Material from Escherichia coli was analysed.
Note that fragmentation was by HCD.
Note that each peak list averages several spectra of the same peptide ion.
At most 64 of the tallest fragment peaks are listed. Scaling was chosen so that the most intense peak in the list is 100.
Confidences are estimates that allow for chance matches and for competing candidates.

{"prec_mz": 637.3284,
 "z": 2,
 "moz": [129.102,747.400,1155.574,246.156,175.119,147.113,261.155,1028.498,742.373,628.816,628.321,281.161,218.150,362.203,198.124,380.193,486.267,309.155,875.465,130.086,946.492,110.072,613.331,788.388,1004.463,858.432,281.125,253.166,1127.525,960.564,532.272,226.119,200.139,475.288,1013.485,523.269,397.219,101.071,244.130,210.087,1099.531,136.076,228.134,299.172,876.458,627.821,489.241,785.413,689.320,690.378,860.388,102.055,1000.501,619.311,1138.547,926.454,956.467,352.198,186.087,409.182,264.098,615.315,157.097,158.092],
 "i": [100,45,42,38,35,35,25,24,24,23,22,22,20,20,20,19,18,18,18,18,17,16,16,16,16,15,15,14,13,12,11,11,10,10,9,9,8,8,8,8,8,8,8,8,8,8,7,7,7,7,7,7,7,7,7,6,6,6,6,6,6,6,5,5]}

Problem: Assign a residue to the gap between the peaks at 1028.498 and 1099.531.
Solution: That is a gap of 71.033, so it matches alanine (A) (residue mass 71.037).

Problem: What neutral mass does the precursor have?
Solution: From (m/z − 1.00728) × 2 we get 1272.642 Da.

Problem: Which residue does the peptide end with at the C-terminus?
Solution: Arginine, symbol R.

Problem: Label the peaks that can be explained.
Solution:
102.06 E immonium
158.09 y(1)-NH3
175.12 y(1)
246.16 y(2)
253.17 b(2)-NH3
486.27 b(4)
489.24 y(4)
628.32 precursor-H2O 2+
628.82 precursor-NH3 2+
689.32 y(6)
785.41 b(7)
788.39 y(7)
1000.50 a(9)
1004.46 y(9)
1028.50 b(9)
1099.53 b(10)

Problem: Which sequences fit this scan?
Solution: LRTDVAENEAR, probability 0.99

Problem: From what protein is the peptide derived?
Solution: tRNA1(Val) (adenine(37)-N6)-methyltransferase (yfiC, P31825), residues 190 to 200.